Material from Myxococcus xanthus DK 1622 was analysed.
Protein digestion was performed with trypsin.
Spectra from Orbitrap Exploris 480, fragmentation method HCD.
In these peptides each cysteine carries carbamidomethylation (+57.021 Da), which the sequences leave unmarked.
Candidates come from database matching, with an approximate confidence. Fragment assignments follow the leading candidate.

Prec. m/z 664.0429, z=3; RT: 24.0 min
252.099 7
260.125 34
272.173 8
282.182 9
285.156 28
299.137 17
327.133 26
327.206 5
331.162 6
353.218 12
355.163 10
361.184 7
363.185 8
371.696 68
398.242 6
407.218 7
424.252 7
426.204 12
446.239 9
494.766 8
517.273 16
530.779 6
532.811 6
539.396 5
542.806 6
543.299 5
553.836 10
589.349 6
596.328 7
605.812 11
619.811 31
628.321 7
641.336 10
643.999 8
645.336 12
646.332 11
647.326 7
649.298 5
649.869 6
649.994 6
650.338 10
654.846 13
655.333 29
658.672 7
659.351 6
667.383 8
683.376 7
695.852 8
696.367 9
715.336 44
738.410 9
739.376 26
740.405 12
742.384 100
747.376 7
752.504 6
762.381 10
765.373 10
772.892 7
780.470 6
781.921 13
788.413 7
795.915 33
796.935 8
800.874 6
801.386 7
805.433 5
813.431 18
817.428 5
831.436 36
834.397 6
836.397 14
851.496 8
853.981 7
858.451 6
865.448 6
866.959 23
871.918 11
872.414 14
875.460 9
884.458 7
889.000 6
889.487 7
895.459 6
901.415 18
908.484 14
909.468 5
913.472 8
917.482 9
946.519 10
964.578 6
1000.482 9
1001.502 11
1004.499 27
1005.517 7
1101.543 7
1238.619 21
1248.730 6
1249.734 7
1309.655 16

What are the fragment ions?
285.156 → b3
355.163 → int(PEGA)
363.185 → y7-NH3 2+
371.696 → y7 2+
398.242 → b4
407.218 → y8 2+
446.239 → y4
517.273 → y5
553.836 → b11 2+
589.349 → b12 2+
619.811 → y13 2+
645.336 → y6
740.405 → y15 2+
742.384 → y7
752.504 → b7
788.413 → y16-NH3 2+
796.935 → y16 2+
813.431 → y8
884.458 → y9
889.000 → y18 2+
1238.619 → y13
1248.730 → b13
1249.734 → b13 isotope

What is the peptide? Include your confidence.
1. VNAIIKLPEGAAAPQAAEAR (high)

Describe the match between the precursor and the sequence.
Calculated m/z: 664.0409; error: +3.1 ppm.

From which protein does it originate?
Methionine--tRNA ligase (metG, Q1D8K2), residues 545 to 564.